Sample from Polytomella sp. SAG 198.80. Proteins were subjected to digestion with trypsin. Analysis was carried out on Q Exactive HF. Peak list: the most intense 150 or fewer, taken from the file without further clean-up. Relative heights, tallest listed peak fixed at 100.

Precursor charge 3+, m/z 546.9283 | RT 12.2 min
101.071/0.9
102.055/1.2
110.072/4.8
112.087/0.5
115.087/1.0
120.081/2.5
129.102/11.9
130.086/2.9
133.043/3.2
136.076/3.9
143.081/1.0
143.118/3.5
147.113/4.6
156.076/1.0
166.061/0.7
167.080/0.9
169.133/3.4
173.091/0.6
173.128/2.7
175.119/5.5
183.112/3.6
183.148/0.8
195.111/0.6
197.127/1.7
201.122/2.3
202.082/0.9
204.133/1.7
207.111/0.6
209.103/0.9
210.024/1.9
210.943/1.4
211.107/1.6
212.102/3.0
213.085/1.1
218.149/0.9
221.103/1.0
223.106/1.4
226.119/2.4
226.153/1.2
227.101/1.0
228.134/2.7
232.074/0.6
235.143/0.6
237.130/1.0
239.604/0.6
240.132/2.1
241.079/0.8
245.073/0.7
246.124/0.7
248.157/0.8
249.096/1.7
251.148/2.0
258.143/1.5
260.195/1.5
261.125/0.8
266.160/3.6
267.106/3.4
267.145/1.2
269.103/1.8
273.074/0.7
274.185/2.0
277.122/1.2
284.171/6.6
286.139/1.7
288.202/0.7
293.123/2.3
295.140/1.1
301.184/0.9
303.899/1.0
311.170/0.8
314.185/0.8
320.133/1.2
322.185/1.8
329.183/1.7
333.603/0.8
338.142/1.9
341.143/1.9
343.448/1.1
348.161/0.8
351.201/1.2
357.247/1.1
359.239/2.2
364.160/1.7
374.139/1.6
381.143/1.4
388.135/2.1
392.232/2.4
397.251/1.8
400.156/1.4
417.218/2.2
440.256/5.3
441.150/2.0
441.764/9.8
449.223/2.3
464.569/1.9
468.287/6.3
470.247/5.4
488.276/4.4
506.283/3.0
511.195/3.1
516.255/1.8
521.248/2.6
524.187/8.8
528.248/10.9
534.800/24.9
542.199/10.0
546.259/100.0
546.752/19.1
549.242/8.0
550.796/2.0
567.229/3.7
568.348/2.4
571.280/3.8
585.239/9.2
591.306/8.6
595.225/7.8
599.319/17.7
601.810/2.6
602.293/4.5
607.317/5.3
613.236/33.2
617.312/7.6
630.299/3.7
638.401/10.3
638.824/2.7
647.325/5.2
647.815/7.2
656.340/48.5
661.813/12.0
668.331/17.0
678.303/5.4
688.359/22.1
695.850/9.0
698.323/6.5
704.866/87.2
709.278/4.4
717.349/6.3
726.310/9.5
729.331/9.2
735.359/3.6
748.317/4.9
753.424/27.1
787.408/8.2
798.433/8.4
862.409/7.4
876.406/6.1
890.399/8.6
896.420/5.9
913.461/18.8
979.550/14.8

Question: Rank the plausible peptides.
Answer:
* EHAM[+15.9949]GAIC[+57.0215]N[+0.9840]GIALHK (prob. 98%)

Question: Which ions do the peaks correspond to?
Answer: b6 at 613.24, y7 at 753.42, y8 at 913.46, y1-H2O at 129.10, y6 at 638.40, b5 at 542.20, b7 at 726.31, a6 at 585.24, b5-H2O at 524.19, b6-CH4SO at 549.24, b6-H2O at 595.23, y2 at 284.17, a7 at 698.32, y4 at 468.29, y8-NH3 at 896.42, b13 2+ at 678.30, imm(H) at 110.07, y1 at 147.11, y2-H2O at 266.16, b2 at 267.11, imm(C(cam)) at 133.04, y1-NH3 at 130.09, b3 at 338.14, internal ALH at 322.19, y3 at 397.25, b2-H2O at 249.10, internal N[+0.9840]GI at 286.14, b3-H2O at 320.13, a1 at 102.06, y2-NH3 at 267.15

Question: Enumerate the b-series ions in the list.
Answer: b2, b3, b5, b6, b7 and b13.

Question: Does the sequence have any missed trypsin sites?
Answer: There are none.

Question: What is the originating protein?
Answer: Transketolase (PPAR00522_LOCUS13317, A0A7S0V5K1, Polytomella parva), residues 465 to 479.

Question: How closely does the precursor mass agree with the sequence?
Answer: Theoretical m/z 546.9291; mass error -1.4 ppm.